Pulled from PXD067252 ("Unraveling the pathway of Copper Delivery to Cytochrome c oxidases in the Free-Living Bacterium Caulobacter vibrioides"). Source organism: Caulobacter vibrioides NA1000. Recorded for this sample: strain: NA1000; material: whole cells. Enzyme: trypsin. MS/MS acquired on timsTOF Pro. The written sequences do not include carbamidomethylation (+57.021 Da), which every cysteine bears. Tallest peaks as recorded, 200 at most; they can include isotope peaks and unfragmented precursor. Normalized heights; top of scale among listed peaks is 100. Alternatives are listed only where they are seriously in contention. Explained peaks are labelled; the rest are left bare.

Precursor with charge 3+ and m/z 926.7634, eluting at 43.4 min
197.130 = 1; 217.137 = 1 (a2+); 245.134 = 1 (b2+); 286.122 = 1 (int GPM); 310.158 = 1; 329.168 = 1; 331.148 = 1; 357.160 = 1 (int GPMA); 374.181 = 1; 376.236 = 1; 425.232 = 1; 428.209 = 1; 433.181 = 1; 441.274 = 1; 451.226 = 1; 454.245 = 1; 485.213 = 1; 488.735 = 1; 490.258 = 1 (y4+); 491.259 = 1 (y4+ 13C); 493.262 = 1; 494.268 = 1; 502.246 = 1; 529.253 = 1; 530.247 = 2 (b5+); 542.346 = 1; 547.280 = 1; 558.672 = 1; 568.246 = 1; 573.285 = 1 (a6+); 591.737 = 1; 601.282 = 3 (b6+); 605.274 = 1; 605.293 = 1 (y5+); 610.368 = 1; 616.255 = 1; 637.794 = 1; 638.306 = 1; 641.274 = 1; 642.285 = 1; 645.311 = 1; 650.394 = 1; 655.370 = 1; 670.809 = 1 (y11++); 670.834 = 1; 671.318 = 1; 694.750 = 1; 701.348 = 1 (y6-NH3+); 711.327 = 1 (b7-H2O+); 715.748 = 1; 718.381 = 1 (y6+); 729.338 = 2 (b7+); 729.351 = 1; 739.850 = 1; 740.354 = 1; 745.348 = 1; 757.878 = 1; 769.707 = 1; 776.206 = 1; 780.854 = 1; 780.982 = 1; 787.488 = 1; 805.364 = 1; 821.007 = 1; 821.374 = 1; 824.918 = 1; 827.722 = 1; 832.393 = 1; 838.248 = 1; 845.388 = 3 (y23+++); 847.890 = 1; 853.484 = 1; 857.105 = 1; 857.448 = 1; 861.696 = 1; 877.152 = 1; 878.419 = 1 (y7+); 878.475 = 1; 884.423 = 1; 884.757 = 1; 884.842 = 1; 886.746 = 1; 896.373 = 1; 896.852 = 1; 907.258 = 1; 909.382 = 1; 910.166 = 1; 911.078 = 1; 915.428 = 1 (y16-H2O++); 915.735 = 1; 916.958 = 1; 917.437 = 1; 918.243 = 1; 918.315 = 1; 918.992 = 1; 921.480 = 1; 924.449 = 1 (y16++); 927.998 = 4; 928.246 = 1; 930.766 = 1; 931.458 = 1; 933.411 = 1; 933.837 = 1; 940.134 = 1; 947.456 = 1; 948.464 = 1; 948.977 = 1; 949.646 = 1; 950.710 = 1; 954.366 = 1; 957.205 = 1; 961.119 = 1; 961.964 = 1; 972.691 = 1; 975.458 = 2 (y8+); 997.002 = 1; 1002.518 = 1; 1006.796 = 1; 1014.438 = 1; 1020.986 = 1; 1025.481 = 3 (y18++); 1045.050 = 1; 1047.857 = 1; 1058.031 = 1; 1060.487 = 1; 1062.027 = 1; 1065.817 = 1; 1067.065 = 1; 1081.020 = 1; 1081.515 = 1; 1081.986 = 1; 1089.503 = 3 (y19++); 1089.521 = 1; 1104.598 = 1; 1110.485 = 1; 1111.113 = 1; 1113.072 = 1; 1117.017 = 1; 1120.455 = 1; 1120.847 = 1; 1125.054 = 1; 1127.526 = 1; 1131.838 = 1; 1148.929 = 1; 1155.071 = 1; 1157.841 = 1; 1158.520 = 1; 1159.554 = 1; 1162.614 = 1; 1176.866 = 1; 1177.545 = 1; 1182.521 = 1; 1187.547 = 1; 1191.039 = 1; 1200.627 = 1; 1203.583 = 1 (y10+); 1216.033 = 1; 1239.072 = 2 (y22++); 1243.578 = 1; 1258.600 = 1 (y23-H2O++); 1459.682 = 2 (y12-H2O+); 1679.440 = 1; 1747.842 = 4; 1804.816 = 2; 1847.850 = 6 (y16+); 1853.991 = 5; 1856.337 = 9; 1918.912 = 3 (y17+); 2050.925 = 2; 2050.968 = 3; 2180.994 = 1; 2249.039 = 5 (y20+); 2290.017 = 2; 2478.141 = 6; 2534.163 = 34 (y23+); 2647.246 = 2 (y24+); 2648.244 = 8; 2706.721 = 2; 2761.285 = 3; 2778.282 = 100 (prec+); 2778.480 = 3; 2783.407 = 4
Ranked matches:
1. MLGPMAQMAGALEHHDLPCIDSEVR: 90%
Chemical formula: C116H188N34O37S4
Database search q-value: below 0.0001
From protein: Magnesium and cobalt transport protein CorA (CCNA_03285, A0A0H3CBZ0)
Measured neutral mass: 2777.268 Da
Order taken from the database: P4-M5, G10-H14, D16-L17, S22-R25